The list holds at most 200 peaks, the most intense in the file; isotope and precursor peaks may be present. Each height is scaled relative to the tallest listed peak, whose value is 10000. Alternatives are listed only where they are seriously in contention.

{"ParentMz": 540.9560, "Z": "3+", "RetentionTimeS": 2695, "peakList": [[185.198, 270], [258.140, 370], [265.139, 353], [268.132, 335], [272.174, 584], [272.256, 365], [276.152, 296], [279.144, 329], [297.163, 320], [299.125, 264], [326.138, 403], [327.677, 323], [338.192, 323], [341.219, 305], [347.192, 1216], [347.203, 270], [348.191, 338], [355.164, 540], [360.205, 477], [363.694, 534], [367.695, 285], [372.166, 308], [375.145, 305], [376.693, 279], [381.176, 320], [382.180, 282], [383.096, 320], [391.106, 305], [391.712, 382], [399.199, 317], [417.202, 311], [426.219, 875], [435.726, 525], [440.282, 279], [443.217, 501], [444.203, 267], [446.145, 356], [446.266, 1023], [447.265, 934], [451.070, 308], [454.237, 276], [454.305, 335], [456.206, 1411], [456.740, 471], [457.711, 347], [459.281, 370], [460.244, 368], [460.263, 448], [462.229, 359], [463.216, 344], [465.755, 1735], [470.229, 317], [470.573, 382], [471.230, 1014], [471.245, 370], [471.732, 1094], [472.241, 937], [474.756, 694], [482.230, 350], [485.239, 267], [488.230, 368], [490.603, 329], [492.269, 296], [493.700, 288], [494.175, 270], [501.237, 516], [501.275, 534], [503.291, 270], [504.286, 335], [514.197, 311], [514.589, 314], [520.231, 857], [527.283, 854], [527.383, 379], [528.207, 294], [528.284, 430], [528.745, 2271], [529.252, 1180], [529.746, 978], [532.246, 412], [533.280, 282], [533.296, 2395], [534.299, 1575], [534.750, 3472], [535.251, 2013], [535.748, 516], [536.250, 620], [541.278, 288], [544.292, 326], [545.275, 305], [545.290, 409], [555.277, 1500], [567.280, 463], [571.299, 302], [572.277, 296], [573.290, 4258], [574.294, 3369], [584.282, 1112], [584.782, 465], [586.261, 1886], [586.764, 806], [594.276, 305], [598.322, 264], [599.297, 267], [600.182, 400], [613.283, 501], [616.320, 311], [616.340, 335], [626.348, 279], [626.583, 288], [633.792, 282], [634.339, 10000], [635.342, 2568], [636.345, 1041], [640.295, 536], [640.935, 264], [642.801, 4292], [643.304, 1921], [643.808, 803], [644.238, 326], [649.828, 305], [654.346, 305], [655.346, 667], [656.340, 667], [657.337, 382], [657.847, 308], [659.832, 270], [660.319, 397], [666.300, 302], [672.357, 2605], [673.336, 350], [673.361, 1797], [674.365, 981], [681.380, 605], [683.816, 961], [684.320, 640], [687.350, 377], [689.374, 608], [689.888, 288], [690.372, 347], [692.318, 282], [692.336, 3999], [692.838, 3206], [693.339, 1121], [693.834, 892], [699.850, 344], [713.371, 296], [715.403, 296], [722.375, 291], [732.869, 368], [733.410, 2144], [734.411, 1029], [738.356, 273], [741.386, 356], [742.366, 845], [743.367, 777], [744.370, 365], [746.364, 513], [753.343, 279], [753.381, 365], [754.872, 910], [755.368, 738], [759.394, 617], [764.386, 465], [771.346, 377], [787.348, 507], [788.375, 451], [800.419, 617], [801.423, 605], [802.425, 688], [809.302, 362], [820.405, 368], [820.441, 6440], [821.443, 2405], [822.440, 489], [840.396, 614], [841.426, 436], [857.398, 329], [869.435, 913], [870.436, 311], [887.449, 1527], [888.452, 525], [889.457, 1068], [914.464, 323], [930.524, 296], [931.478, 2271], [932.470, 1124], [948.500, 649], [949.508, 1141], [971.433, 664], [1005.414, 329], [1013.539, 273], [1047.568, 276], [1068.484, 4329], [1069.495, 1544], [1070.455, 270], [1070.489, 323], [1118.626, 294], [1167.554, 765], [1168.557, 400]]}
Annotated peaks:
y4	571.299
y6 +GN	742.366
y7 +D	857.398
y8 +N	971.433
y9 +P	1068.484
y9²⁺	534.750
y10 +V	1167.554
y10²⁺	584.282
b5	454.305
y9²⁺ 13C	535.251
y9²⁺ 13C2	535.748
y9²⁺ 13C3	536.250
y10²⁺ 13C	584.782
y6 13C	743.367
y6 13C2	744.370
y9 13C	1069.495
y10 13C	1168.557
Possible peptides: {"LAGIVVPNDGNC[+71.0371]HLK": 0.90}
PTMs: propionamide on C12; Molecular formula: C70H117N21O21S; Error: +0.5 ppm; Cleavages seen: 6 of 14; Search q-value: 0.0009; Protein: Integrin beta-8 (ITGB8, P26012); Residues: 296-310; Protein's organism: Homo sapiens

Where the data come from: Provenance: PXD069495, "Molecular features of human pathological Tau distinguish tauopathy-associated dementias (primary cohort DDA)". The sample under study is from Homo sapiens. Conditions of this sample: material: cerebral cortex; clinical group: chronic traumatic encephalopathy; extract: sarkosyl-insoluble fraction. Digestion: trypsin. The instrument in this experiment was timsTOF Pro.